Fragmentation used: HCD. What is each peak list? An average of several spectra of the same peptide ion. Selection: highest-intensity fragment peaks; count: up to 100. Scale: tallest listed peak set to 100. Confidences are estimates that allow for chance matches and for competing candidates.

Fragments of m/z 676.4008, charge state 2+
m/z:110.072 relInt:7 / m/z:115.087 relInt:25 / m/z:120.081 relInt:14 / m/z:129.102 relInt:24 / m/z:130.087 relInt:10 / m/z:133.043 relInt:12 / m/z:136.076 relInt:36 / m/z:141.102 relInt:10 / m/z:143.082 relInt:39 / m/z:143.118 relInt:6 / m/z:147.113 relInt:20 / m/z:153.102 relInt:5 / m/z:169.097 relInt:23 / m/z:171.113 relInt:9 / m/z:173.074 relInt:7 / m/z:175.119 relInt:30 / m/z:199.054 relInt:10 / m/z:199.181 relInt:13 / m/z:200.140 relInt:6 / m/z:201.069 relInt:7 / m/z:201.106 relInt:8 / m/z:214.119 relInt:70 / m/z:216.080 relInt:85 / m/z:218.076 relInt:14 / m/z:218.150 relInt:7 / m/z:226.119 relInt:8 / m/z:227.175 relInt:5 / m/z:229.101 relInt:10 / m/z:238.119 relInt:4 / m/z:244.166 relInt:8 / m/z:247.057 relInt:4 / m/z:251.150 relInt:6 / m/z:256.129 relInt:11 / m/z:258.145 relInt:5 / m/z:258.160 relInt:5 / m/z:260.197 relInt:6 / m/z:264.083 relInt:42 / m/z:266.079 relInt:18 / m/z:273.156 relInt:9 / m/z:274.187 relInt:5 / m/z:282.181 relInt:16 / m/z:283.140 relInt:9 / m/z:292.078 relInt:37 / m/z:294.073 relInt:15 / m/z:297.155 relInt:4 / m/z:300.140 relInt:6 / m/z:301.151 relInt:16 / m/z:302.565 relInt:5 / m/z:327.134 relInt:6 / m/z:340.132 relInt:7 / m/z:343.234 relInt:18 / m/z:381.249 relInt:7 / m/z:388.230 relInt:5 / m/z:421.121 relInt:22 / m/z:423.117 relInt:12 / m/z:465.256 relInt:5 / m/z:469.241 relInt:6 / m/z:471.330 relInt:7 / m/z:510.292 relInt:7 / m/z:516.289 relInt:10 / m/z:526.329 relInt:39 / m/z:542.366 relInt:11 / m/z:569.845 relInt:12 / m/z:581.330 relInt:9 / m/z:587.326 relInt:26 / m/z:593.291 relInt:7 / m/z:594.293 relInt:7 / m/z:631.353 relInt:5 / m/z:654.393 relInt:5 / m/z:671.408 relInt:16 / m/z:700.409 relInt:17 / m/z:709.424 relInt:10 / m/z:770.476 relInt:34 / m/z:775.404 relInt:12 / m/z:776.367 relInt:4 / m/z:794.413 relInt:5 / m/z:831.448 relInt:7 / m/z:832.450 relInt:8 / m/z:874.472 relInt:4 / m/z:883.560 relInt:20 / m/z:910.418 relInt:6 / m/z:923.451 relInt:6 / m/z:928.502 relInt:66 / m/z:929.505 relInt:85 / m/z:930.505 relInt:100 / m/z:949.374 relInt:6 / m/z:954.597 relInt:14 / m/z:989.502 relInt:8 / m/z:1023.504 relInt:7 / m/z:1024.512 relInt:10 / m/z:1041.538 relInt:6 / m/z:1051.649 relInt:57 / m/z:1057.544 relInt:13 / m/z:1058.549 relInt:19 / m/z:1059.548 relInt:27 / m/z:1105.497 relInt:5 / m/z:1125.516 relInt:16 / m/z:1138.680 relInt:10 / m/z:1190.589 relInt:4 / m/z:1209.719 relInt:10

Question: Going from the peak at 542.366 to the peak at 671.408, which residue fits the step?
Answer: Measured gap 129.042 versus residue mass 129.043: a match to glutamate (E).

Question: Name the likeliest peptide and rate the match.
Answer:
#1 [Carbamyl]-VASPAIVEAKPVK (0.99)

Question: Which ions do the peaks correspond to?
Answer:
ion	m/z
b2	214.119
y10	1051.649
b1	143.082
y10^2	526.329
y7	770.476
a1	115.087
y1-18	129.102
y1	147.113
y8	883.560
y3	343.234
y6	671.408
b3	301.151
internal PAI	282.181
y9	954.597
y11^2	569.845
internal ASP	256.129
y5	542.366
y1-17	130.087
y11	1138.680
y12	1209.719
internal PAIVEA	581.330
a3	273.156
b3-18	283.140
internal PAIVE	510.292
y4	471.330
internal PAIV	381.249
b5	469.241
internal ASP-18	238.119

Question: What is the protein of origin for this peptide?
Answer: Negative modulator of initiation of replication (seqA, P0AFY8), residues 51 to 63.

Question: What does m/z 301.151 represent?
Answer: m/z 301.151 is identified as b3, representing the first 3 residues (VAS), charge 1+.

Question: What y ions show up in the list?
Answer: y1, y3, y4, y5, y6, y7, y8, y9, y10, y11 and y12.